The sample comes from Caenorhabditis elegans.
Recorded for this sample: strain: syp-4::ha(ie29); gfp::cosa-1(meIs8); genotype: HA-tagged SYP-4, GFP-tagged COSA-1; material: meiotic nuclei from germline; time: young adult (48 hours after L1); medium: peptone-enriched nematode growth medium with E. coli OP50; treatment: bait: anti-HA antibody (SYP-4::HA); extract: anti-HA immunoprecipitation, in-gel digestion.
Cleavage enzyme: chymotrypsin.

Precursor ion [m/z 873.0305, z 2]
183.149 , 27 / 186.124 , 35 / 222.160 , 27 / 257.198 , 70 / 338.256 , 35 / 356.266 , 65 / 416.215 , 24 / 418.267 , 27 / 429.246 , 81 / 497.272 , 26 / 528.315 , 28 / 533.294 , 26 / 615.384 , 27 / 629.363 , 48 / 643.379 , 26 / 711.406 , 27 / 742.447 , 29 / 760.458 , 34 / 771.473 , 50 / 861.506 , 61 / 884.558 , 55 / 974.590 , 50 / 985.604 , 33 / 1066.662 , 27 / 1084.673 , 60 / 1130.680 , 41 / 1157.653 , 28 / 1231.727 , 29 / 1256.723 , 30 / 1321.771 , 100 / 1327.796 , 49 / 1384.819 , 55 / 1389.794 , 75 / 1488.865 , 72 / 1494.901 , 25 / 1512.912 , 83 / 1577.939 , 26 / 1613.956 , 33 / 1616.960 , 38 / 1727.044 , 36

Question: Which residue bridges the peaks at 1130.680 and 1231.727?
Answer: The gap equals 101.047 and corresponds to threonine (T), which has a residue mass of 101.048.

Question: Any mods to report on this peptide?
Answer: Negative.

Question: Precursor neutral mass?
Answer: 1744.046 Da, which is the difference m/z − 1.00728 multiplied by 2.

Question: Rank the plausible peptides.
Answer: KKVGTTGVITVKDGKTL - confident, 99%

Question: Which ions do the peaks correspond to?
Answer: 186.124 = int(GK), 257.198 = b2, 338.256 = b3-H2O, 356.266 = b3, 418.267 = y4, 429.246 = int(KDGK), 533.294 = y5, 615.384 = b6, 643.379 = y6-H2O, 742.447 = y7-H2O, 760.458 = y7, 771.473 = b8, 861.506 = y8, 884.558 = b9, 974.590 = y9, 985.604 = b10, 1066.662 = b11-H2O, 1084.673 = b11, 1130.680 = y11, 1231.727 = y12, 1327.796 = b13, 1384.819 = b14, 1389.794 = y14, 1488.865 = y15, 1494.901 = b15-H2O, 1512.912 = b15, 1613.956 = b16, 1616.960 = y16